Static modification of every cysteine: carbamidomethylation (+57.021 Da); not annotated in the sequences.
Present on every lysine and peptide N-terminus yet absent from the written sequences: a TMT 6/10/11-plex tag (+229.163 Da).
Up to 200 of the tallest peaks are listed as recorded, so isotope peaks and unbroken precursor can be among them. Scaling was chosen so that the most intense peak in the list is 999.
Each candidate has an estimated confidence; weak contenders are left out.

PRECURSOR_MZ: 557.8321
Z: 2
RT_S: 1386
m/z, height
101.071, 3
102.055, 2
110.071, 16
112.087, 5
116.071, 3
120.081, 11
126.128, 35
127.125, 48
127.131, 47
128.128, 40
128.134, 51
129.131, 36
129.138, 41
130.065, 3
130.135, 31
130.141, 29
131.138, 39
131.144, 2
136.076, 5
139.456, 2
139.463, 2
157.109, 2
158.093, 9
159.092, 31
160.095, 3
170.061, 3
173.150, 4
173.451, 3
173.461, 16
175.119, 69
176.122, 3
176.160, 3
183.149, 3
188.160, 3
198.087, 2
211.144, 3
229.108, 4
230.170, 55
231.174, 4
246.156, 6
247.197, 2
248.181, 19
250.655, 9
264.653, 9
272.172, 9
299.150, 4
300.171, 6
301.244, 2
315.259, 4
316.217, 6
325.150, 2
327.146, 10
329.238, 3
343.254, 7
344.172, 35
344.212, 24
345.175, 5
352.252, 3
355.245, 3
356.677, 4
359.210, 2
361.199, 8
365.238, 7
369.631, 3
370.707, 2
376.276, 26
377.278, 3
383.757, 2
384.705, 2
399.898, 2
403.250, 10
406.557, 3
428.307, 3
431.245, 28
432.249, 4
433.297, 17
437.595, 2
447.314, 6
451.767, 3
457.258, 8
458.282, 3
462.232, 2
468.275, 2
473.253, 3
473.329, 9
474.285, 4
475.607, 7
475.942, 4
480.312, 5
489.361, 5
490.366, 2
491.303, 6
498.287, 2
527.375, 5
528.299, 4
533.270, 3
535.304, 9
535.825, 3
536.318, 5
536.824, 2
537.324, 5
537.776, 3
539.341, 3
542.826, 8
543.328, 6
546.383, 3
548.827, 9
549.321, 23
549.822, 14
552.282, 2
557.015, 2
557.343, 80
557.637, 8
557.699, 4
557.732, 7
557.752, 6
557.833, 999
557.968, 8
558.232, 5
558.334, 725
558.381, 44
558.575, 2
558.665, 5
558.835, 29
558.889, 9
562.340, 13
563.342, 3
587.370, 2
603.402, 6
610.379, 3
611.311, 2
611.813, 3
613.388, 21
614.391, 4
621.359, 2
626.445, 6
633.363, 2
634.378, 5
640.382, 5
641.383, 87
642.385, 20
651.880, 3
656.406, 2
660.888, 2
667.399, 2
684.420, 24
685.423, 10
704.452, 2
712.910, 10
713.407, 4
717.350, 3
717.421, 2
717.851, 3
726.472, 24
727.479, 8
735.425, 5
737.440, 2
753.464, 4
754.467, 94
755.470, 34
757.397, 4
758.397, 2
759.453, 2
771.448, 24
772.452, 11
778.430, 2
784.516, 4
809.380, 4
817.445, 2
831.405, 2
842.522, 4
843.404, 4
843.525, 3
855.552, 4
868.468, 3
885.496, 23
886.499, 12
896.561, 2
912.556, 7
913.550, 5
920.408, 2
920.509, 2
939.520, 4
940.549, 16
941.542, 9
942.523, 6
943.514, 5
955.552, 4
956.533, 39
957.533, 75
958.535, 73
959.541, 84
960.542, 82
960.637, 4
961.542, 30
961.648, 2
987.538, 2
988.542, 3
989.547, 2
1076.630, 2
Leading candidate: NSPIIWR (confidence 0.99)
Modifications: only the fixed ones
Molecular formula: C49[13C]4H84N13[15N]O12
Calculated monoisotopic mass: 1113.6498 Da
Error: -0.1 ppm
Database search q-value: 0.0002
Protein match: Putative malate dehydrogenase 1B (MDH1B, Q5I0G3)
Residues: 61-67
Taxon: Homo sapiens
Ions assigned:
mz,ion
112.087,immonium R-NH3
126.128,reporter
127.125,reporter
127.131,reporter
128.128,reporter
128.134,reporter
129.131,reporter
129.138,reporter
130.135,reporter
130.141,reporter
131.138,reporter
131.144,reporter
157.109,y1-H2O+
158.093,y1-NH3+
159.092,immonium W
160.095,immonium W 13C
175.119,y1+
176.122,y1+ 13C
183.149,int PI-CO
211.144,int PI
230.170,whole tag
231.174,whole tag 13C
300.171,int IW
316.217,a1+
344.172,y2-NH3+
344.212,b1+
345.175,y2-NH3+ 13C
361.199,y2+
403.250,a2+
431.245,b2+
432.249,b2+ 13C
457.258,y3-NH3+
474.285,y3+
528.299,b3+
548.827,prec-H2O++
549.321,prec-NH3++
549.822,prec-NH3++ 13C
557.833,prec++
558.334,prec++ 13C
587.370,y4+
613.388,a4+
614.391,a4+ 13C
641.383,b4+
642.385,b4+ 13C
667.399,y5-NH3+
684.420,y5+
685.423,y5+ 13C
726.472,a5+
727.479,a5+ 13C
737.440,b5-NH3+
754.467,b5+
755.470,b5+ 13C
771.448,y6+
772.452,y6+ 13C
912.556,a6+
940.549,b6+

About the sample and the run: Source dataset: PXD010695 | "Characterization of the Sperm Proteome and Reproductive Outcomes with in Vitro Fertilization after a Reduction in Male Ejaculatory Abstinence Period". The analysed material came from Homo sapiens. Digest: trypsin. MS/MS on Orbitrap Fusion, fragmentation by HCD.